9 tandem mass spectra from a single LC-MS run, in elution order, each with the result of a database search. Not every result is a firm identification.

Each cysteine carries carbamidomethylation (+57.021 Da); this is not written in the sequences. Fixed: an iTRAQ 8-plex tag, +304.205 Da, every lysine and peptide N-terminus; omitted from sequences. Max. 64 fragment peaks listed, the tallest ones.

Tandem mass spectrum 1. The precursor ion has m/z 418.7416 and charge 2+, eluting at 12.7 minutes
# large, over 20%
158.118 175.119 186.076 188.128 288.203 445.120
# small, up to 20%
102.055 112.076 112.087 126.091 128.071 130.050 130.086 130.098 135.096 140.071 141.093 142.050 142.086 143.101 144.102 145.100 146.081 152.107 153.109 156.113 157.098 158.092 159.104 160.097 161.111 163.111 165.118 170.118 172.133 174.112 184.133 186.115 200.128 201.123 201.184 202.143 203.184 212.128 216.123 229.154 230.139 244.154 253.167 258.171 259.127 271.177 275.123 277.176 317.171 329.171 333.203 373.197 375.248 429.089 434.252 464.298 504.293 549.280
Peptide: unknown

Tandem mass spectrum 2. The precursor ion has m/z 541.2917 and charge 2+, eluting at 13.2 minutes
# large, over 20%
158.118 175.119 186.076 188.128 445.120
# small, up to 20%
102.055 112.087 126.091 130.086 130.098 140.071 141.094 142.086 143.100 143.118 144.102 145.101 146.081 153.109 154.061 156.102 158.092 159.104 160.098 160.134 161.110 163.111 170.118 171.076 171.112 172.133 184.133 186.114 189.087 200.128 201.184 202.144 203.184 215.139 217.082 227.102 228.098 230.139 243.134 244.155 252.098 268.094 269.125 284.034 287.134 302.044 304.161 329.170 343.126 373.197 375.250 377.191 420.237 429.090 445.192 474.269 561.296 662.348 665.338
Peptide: DTSGLER - fairly high
Formula: C37[13C]7H76N13[15N]O17; Calculated monoisotopic mass: 1080.5718 Da; Error: -2.7 ppm; Protein: Pinin (Pnn, D3ZAY8); Order not fixed by the main ion series: none
Ions assigned: y1 (175.119), b1 (420.237), y1-NH3 (158.092), E immonium (102.055), R-NH3 immonium (112.087), y6 (662.348), y2 (304.161), y2-NH3 (287.134), y4 (474.269), b4 (665.338), y5 (561.296)

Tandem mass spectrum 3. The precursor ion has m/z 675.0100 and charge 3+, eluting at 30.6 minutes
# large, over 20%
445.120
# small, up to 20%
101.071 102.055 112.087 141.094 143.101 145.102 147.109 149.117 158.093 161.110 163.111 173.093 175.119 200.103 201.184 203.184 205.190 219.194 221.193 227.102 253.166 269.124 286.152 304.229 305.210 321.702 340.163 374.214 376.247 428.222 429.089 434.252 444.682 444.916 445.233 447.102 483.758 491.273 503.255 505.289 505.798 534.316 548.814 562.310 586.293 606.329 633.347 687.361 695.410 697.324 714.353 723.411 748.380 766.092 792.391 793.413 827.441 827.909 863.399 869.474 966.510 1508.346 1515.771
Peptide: AEQDDLRLQM[Oxidation]EAQR - high
Formula: C75[13C]7H139N26[15N]O30S; Calculated monoisotopic mass: 2022.0107 Da; Error: -1.3 ppm; Order not fixed by the main ion series: L6-Q9, A12-Q13
Ions assigned: y1 (175.119), b1 (376.247), b5 (863.399), y7-CH4SO (827.441), y3 (374.214), y5-CH4SO (586.293), b2 (505.289), y6-CH4SO (714.353), y1-NH3 (158.093), R-NH3 immonium (112.087), Q immonium (101.071), y4 (503.255), cleaved tag (305.210), y2-NH3 (286.152), b4 (748.380), E immonium (102.055), b3 (633.347), b9^2 (687.361)

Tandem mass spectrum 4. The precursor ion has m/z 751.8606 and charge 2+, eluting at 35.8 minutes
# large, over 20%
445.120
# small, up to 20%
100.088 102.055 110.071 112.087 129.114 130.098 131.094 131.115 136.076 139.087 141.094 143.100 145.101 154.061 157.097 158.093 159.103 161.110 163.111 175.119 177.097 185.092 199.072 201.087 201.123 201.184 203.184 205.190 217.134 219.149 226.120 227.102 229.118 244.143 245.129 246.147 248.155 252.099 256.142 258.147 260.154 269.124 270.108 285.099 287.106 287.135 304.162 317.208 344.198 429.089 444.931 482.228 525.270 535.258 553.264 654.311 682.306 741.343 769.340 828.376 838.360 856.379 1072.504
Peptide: no confident match

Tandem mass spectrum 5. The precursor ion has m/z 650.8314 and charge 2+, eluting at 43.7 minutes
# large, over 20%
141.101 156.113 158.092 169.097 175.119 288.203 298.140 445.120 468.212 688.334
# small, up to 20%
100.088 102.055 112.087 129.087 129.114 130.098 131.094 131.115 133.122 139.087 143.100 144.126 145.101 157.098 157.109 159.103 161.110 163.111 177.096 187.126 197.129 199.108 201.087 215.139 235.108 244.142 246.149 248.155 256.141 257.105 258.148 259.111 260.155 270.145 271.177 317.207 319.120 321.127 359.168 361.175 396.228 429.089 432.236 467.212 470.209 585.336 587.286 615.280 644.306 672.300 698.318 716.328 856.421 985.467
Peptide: not identified

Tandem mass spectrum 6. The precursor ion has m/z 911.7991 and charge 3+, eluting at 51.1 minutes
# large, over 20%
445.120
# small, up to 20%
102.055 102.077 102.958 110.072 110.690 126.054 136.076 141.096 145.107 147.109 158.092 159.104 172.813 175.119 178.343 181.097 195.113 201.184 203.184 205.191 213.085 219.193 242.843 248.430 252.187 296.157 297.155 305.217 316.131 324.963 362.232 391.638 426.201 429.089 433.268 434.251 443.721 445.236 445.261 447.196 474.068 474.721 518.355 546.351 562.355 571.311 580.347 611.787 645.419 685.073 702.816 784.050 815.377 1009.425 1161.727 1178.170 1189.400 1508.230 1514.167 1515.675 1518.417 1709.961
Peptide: not identified

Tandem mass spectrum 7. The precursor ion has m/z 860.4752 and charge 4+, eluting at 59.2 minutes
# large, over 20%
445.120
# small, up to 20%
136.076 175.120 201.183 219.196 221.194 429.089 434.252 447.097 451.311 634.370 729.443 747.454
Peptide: unassigned

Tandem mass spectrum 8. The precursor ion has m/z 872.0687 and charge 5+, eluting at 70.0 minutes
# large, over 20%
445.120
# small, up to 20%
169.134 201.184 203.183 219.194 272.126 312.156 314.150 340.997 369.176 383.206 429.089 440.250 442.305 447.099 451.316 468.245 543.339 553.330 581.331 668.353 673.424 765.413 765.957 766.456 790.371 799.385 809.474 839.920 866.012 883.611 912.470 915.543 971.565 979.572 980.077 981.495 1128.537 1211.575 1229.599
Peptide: TFDPFSETPVDGVIAATCSVQVISGQFLSDKK - fairly high
Formula: C174[13C]21H311N46[15N]3O60S; Calculated monoisotopic mass: 4355.3127 Da; Error: -1.3 ppm; Order not fixed by the main ion series: T1-F2, S6-E7, P9-V20, G25-Q26, F27-L28, S29-D30
Ions assigned: b3 (668.353), y10^2 (866.012), y9^2 (809.474), internal PVD (312.156), internal PVDG (369.176), b5 (912.470), y8^2 13C (766.456), b8 (1229.599), y8^2 (765.957), b7 (1128.537), internal PVDGV (468.245), y1 (451.316), y2 (883.611), b8-H2O (1211.575), b2 (553.330), y11^2 (915.543), internal VDG (272.126), y12^2 13C (980.077), y2^2 (442.305), b6-H2O (981.495), b4 (765.413), y4^2 (543.339), internal PVDGVI (581.331), y6^2 (673.424), y12^2 (979.572)

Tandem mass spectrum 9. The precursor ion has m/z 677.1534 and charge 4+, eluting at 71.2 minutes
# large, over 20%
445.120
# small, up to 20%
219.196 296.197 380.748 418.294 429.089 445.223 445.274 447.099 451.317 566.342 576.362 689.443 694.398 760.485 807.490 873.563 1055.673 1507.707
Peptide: LSALALLSLLPSDNSVIQDK - fairly high
Formula: C107[13C]14H209N29[15N]2O37; Calculated monoisotopic mass: 2704.5836 Da; Error: +0.3 ppm; Order not fixed by the main ion series: S2-A3, L7-V16
Ions assigned: b5 (760.485), b6 (873.563), b4 (689.443), y1 (451.317), b3 (576.362), b8-H2O (1055.673), y4 (807.490), y2 (566.342), y3 (694.398), b1 (418.294)

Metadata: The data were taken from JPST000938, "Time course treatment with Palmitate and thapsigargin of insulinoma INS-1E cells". Derived from Rattus rattus. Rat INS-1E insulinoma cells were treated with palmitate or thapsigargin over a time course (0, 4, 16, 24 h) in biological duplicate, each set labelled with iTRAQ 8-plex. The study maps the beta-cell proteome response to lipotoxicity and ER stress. Experimental condition: material: INS-1E insulinoma cells; strain: INS-1E. Enzyme used for proteolysis: trypsin. Fragmentation by HCD; spectra measured on LTQ Orbitrap Velos.